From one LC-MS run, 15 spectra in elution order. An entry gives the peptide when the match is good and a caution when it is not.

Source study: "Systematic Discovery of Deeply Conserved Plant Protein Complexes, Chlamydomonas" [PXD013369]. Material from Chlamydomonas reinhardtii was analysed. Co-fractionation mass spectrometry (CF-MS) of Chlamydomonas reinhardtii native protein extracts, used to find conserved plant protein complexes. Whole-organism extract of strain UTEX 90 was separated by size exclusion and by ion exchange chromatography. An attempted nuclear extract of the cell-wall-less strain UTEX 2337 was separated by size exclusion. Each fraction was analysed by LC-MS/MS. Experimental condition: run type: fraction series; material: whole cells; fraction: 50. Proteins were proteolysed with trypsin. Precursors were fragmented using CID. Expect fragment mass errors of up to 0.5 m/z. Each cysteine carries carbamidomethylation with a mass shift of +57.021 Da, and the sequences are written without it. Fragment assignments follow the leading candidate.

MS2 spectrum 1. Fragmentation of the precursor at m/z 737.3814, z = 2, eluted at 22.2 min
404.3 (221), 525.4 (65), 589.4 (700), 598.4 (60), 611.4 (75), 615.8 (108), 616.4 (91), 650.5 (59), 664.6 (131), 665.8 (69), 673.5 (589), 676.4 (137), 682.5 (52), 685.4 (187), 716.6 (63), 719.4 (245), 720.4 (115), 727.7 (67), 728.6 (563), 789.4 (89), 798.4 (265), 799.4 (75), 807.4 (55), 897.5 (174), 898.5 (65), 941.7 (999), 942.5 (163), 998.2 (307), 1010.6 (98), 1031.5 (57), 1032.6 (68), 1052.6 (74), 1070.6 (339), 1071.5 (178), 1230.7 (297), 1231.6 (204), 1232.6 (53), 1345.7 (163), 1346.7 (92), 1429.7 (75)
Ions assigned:
404.3: y3
598.4: y5
685.4: y6
798.4: y7
897.5: y8
1010.6: y9
1230.7: y11
615.8: y11²⁺
1345.7: y12
673.5: y12²⁺
676.4: b6
789.4: b7
1070.6: b10
1052.6: b10-H2O
664.6: b12²⁺ or y12-H2O²⁺
728.6: parent-H2O²⁺
799.4: y7 isotope
898.5: y8 isotope
1071.5: b10 isotope
1231.6: y11 isotope
1346.7: y12 isotope
Shortlist:
1. KN[+0.9840]GYLVISGHPCK (0.95)

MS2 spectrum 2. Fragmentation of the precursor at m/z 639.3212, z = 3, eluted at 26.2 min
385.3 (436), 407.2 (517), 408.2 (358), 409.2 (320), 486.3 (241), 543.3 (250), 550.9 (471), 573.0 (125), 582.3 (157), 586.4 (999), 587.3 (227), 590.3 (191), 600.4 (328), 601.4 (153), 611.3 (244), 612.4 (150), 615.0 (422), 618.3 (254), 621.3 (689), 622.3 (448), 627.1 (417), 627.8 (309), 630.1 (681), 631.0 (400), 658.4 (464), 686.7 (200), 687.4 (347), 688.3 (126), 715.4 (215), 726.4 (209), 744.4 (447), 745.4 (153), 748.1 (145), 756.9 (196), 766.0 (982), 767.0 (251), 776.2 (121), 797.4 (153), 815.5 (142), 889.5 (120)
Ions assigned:
385.3: y3
486.3: y4
600.4: y6
687.4: y7
744.4: y8
815.5: y9
550.9: b11²⁺
586.4: b12²⁺
615.0: b13²⁺
715.4: b16²⁺
766.0: b17²⁺
582.3: y6-H2O
726.4: y8-H2O
756.9: b17-H2O²⁺
543.3: y5 or b5
658.4: b14²⁺ or b6
686.7: y15²⁺ or b15²⁺
797.4: y9-H2O or y18-H2O²⁺
601.4: y6 isotope
688.3: y7 isotope
745.4: y8 isotope
Shortlist:
1. RFAPADQAGGEAGSGGTPLR via the M+1 peak (0.90)

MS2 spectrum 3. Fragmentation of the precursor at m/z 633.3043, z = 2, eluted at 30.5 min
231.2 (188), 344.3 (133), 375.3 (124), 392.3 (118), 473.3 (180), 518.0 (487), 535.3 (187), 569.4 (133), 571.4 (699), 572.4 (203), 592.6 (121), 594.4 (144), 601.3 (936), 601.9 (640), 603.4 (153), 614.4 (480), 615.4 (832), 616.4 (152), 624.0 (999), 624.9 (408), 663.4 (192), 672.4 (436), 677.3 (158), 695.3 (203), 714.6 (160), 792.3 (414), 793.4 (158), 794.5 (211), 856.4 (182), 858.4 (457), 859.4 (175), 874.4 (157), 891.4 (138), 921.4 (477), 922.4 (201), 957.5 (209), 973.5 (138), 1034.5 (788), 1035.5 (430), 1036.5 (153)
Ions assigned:
535.3: y4
663.4: y5
792.3: y6
921.4: y7
1034.5: y8
518.0: y8²⁺
231.2: b2
344.3: b3
473.3: b4
624.0: parent-H2O²⁺
793.4: y6 isotope
922.4: y7 isotope
1035.5: y8 isotope
Shortlist:
1. MVLEEQMQEK via the M+1 peak (0.90)

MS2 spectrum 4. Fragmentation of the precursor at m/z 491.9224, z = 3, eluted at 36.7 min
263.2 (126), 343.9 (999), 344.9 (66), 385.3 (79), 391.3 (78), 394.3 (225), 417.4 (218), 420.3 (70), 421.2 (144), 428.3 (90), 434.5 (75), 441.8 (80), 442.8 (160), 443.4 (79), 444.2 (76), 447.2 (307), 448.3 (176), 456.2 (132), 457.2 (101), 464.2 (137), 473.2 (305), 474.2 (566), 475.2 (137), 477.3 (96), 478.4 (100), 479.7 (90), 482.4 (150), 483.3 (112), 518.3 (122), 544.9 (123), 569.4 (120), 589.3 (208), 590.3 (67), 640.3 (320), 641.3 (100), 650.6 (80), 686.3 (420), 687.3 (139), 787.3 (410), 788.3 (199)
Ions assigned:
518.3: y4
589.3: y5
686.3: y6
343.9: y6²⁺
417.4: y7²⁺
428.3: b4
263.2: b5²⁺
640.3: b6
787.3: b7
394.3: b7²⁺
442.8: b8²⁺
478.4: b9²⁺
590.3: y5 isotope
641.3: b6 isotope
687.3: y6 isotope
788.3: b7 isotope
Shortlist:
1. RGITPDFPADVER via the M+1 peak (0.99)

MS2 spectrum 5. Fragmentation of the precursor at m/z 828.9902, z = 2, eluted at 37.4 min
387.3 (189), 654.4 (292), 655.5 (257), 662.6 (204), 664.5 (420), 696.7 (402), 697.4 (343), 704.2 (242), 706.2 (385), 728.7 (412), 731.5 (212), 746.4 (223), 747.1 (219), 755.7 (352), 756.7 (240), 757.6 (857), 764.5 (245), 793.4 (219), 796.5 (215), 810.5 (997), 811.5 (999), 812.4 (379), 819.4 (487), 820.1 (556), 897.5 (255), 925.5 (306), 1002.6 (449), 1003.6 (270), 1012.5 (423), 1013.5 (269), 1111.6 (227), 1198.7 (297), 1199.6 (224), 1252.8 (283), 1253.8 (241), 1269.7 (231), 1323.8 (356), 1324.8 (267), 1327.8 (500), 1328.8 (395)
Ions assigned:
731.5: y7
1002.6: y9
1327.8: y12
664.5: y12²⁺
728.7: y13²⁺
654.4: b6
810.5: b7
925.5: b8
1252.8: b11
1323.8: b12
662.6: b12²⁺
706.2: b13²⁺
755.7: b14²⁺
387.3: y4-NH3
819.4: parent-H2O²⁺
1003.6: y9 isotope
1253.8: b11 isotope
1324.8: b12 isotope
1328.8: y12 isotope
Shortlist:
1. SIKPLDRDTLLASVK via the M+1 peak (0.99)

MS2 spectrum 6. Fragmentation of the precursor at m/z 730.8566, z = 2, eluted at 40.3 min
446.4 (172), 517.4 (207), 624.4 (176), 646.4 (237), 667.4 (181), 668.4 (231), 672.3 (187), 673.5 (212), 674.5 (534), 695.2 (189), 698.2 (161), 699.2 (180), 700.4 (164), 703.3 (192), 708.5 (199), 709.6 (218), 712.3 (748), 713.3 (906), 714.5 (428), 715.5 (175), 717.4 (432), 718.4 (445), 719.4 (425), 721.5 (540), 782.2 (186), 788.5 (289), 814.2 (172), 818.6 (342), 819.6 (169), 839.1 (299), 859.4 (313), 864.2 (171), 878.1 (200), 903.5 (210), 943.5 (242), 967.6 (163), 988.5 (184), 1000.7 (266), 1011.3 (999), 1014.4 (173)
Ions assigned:
446.4: y4
517.4: y5
646.4: y6
717.4: y7
788.5: y8
859.4: y9
988.5: y10
672.3: b7
943.5: b10
1014.4: b11
700.4: y7-NH3
721.5: parent-H2O²⁺
Shortlist:
1. AEAEAEAAAEAAISR via the M+1 peak (0.99)

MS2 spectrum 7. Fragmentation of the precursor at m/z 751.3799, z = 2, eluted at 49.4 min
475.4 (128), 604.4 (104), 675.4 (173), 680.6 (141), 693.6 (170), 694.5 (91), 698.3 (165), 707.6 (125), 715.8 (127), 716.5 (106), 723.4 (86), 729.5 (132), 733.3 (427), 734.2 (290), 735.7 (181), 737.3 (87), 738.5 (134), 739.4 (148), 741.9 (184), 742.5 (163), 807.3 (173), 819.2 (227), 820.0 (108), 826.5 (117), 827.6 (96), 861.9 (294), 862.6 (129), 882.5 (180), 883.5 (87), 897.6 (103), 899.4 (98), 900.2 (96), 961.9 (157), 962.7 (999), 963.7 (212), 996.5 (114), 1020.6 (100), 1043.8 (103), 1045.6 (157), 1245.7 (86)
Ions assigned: no ion series assigned
Shortlist: no peptide assigned

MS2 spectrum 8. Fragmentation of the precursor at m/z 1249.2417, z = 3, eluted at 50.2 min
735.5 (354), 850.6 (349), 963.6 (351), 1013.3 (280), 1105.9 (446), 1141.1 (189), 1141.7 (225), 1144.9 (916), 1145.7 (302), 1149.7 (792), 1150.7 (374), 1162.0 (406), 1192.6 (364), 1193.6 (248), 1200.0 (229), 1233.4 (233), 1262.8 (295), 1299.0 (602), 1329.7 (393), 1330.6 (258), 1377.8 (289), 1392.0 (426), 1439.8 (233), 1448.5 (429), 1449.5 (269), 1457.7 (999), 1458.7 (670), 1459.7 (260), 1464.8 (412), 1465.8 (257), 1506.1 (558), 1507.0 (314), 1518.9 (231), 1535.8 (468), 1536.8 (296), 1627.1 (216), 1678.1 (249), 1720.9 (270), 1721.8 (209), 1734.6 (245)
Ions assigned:
735.5: y6
850.6: y7
963.6: y8
1149.7: y9
1262.8: y10
1377.8: y11
1464.8: y12
1535.8: y13
1720.9: y15
1144.9: y21²⁺
1518.9: y27²⁺
1627.1: y29²⁺
1162.0: y31³⁺
1192.6: b10
1329.7: b11
1457.7: b12
1105.9: b20²⁺
1141.7: b21²⁺
1299.0: b24²⁺
1392.0: b25²⁺
1448.5: b26²⁺
1506.1: b27²⁺
1439.8: b12-H2O or b26-H2O²⁺
1150.7: y9 isotope
1193.6: b10 isotope
1330.6: b11 isotope
1458.7: b12 isotope
1465.8: y12 isotope
1721.8: y15 isotope
Shortlist:
1. YVTEGCHTMIHQPEGGLN[+0.9840]GQASDIWIDSQEIMK (0.85)
2. YVTEGCHTMIHQPEGGLNGQASDIWIDSQEIMK via the M+1 peak (0.05)

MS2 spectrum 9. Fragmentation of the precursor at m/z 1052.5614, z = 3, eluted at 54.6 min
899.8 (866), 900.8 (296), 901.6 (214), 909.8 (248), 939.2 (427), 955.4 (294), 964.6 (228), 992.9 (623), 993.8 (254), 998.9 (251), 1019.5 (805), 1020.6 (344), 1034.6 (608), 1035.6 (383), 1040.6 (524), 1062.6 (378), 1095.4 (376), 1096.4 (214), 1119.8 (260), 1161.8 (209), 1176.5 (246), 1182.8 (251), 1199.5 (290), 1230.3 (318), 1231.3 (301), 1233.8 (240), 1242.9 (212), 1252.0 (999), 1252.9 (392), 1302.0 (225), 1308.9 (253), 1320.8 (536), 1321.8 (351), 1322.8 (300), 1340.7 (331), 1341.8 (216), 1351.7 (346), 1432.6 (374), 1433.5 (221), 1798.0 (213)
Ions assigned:
1019.5: y9
1233.8: y11
1320.8: y12
1798.0: y17
899.8: y17²⁺
1252.0: y25²⁺
1199.5: b12
1242.9: y25-H2O²⁺
1182.8: b12-NH3
1020.6: y9 isotope
1321.8: y12 isotope
Shortlist:
1. QPQSLVPAGHAIGTPGPLISTISDETVAELR via the M+1 peak (0.80)

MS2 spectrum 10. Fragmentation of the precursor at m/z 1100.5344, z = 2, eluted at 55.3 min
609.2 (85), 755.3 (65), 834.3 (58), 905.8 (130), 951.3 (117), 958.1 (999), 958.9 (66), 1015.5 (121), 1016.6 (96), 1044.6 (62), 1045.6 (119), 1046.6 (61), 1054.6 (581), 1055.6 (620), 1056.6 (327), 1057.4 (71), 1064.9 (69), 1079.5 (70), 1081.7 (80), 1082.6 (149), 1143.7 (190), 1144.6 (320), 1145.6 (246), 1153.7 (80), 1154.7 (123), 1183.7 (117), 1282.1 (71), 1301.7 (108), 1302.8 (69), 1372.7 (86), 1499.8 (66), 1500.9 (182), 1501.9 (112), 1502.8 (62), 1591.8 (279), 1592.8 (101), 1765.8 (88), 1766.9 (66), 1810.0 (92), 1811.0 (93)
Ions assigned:
1015.5: y11
1143.7: y13
1500.9: b15
1183.7: y14-NH3
1016.6: y11 isotope
1501.9: b15 isotope
Shortlist:
1. WMRPDAELGGAASSAGPVAEAR via the M+1 peak (0.30)
2. GGIAPDSVVEEEPAILADMER via the M+2 peak (0.10)

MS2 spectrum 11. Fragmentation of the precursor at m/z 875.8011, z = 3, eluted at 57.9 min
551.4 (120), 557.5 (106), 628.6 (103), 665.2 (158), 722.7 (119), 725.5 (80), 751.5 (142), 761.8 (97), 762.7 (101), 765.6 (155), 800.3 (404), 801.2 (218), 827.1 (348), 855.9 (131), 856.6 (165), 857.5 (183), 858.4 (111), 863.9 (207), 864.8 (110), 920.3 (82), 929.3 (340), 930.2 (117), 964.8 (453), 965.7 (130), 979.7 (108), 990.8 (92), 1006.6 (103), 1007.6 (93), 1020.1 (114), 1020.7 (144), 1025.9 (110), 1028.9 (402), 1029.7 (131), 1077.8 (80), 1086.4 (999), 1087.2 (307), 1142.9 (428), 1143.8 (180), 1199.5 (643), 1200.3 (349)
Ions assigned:
557.5: y5
628.6: y6
765.6: y7
979.7: y9
665.2: y11²⁺
722.7: y12²⁺
800.3: y14²⁺
929.3: y16²⁺
964.8: y17²⁺
1028.9: y18²⁺
1086.4: y19²⁺
1142.9: y20²⁺
1199.5: y21²⁺
751.5: b7-NH3
Shortlist:
1. QVLLDQAEQGVDYWTIHAGVLLR via the M+1 peak (0.98)

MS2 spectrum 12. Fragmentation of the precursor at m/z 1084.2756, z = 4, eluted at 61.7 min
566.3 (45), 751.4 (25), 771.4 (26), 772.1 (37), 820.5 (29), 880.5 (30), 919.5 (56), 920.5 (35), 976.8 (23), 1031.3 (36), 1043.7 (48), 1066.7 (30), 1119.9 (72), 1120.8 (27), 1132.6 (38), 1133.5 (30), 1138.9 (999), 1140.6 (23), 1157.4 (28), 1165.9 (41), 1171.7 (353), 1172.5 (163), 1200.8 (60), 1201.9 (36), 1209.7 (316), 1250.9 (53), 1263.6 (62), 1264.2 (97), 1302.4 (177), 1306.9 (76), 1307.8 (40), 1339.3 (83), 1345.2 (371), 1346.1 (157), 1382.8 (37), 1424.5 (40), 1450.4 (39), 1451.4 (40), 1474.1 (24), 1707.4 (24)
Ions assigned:
566.3: y4
771.4: y12²⁺
1157.4: y19²⁺
1200.8: y20²⁺
1306.9: y22²⁺
1450.4: y25²⁺
1171.7: y31³⁺
820.5: b6
919.5: b7
920.5: b7 isotope
Shortlist:
1. WLEDYLVGLDEVSSIIVSHDSGFLDHVCTHIIDYNNR via the M+3 peak (0.85)

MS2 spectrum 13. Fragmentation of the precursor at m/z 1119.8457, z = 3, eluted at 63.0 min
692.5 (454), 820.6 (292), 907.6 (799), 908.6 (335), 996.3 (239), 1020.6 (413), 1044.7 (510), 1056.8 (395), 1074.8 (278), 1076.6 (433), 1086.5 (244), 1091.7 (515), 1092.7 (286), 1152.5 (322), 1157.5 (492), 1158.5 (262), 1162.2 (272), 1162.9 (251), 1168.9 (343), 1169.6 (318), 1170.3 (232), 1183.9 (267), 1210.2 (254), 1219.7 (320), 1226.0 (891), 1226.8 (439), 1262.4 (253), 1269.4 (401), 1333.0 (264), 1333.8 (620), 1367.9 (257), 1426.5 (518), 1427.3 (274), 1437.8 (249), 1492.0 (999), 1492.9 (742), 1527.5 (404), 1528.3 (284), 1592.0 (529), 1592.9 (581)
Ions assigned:
692.5: y5
820.6: y6
907.6: y7
1020.6: y8
1091.7: y9
1219.7: y10
1437.8: y12
1157.5: y19²⁺
1262.4: y21²⁺
1044.7: b9
996.3: b17²⁺
1226.0: b21²⁺
1269.4: b22²⁺
1333.0: b23²⁺
1426.5: b24²⁺
1492.0: b25²⁺
1527.5: b26²⁺
1592.0: b27²⁺
908.6: y7 isotope
1092.7: y9 isotope
Shortlist:
1. KACPDFDPLPCDQFEVAFQALSQWMAER via the M+1 peak (0.85)
2. KACPDFDPLPCDQ[+0.9840]FEVAFQALSQWMAER (0.10)

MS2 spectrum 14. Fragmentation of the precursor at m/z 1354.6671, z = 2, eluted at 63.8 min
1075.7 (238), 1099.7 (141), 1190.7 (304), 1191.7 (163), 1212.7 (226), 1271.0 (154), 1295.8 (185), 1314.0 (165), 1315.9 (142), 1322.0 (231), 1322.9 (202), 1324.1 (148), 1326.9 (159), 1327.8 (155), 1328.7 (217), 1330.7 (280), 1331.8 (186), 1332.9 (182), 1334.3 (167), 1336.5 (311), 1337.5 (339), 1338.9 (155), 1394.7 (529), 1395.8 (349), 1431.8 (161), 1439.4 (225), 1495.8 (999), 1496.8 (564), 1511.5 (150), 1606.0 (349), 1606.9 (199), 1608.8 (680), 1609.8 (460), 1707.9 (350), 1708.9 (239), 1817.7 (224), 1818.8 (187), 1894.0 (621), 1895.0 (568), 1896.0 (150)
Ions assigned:
1075.7: y10
1190.7: y11
1337.5: y12
1394.7: y13
1495.8: y14
1608.8: y15
1707.9: y16
1894.0: y18
1099.7: b10
1212.7: b11
1295.8: b12-H2O
1191.7: y11 isotope
1395.8: y13 isotope
1496.8: y14 isotope
1609.8: y15 isotope
1708.9: y16 isotope
1895.0: y18 isotope
Shortlist:
1. WIDGTQIGEVITGFDQEAAAVLM[+15.9949]AR via the M+1 peak (0.80)
2. WIDGTQIGEVITGFDQ[+0.9840]EAAAVLM[+15.9949]AR (0.05)

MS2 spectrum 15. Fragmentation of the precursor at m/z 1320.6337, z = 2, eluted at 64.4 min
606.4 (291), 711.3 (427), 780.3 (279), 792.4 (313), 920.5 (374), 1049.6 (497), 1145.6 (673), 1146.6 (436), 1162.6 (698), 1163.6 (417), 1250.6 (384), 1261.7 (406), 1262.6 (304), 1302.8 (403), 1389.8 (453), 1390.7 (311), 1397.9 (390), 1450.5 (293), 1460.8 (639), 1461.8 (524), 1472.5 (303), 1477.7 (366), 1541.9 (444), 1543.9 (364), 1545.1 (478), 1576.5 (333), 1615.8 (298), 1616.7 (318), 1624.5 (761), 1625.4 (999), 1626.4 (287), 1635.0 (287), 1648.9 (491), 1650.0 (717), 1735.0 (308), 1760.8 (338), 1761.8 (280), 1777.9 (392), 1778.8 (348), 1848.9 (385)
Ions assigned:
606.4: y5
792.4: y6
920.5: y7
1049.6: y8
1162.6: y9
1261.7: y10
1389.8: y11
1460.8: y12
1648.9: y14
1777.9: y15
1848.9: y16
1250.6: b12
1477.7: b14
1163.6: y9 isotope
1262.6: y10 isotope
1390.7: y11 isotope
1461.8: y12 isotope
1778.8: y15 isotope
Shortlist:
1. AEQGYELAEGMAQVLEQWFVGQR via the M+1 peak (0.99)